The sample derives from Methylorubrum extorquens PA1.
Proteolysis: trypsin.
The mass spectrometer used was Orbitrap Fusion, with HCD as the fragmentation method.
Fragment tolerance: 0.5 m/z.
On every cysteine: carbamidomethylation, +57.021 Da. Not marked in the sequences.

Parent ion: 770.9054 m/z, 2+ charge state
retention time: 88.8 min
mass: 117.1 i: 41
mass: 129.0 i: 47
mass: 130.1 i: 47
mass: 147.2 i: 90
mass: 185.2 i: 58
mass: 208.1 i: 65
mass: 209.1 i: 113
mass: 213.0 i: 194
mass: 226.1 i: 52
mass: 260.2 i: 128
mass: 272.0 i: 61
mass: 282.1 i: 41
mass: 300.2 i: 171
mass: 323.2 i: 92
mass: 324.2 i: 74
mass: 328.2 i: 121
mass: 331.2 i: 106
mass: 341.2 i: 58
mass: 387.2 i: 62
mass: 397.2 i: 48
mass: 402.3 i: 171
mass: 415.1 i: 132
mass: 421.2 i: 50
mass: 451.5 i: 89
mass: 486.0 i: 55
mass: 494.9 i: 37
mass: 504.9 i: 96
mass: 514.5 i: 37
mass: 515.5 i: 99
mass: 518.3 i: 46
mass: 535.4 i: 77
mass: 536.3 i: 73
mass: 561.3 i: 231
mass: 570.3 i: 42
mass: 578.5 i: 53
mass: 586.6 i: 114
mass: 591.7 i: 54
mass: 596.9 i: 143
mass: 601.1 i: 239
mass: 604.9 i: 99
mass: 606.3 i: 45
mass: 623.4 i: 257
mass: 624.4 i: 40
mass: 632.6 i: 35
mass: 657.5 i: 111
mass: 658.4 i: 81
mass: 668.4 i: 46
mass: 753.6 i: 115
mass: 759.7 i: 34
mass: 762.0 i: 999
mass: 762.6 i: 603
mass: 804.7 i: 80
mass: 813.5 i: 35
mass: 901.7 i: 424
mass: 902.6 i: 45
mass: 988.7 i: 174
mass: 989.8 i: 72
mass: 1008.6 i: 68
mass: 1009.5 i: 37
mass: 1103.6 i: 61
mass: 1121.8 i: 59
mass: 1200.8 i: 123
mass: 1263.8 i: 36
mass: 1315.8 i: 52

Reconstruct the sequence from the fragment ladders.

The precursor appears at m/z 770.9054 with charge 2+; its neutral mass is 1539.796 Da.

y series, read from the C-terminus, beginning at water plus a proton (19.018):
y1 147.2: +128.2 = K/Q
y2 260.2: +113.0 = L/I
y3 331.2: +71.0 = A
y4 402.3: +71.1 = A
y5 515.5: +113.2 = L/I
y6 586.6: +71.1 = A
y7 657.5: +70.9 = A
y8 804.7: +147.2 = F
y9 901.7: +97.0 = P
y10 988.7: +87.0 = S
y11 1103.6: +114.9 = D
y12 1200.8: +97.2 = P
y13 1315.8: +115.0 = D
Final y -> MH+: 225.0 = possibly K/Q + P (order not shown)

b-ion ladder, read starting at the N-terminus, from a single proton (1.007):
b2 226.1: +225.1 = possibly K/Q + P (order not shown)
b3 341.2: +115.1 = D

Sequence with mass gaps: {225.1}DPDSPFAALAAL(K/Q). Each L may be isoleucine.

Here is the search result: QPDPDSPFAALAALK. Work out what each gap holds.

225.1 = QP (calculated 225.111)
Total: 1539.793 Da calculated, 1539.796 Da from the precursor.

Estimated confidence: 99%
Peak identities:
147.2,y1
260.2,y2
331.2,y3
402.3,y4
515.5,y5
586.6,y6
657.5,y7
804.7,y8
901.7,y9
451.5,y9^2
988.7,y10
494.9,y10^2
1103.6,y11
1200.8,y12
601.1,y12^2
1315.8,y13
226.1,b2
341.2,b3
208.1,b2-18
209.1,b2-17
323.2,b3-18
421.2,b4-17
535.4,b5-18
623.4,b6-17
1008.6,b10-18
1263.8,b13-18
762.0,p-18^2
624.4,b6-17 13C
902.6,y9 13C
989.8,y10 13C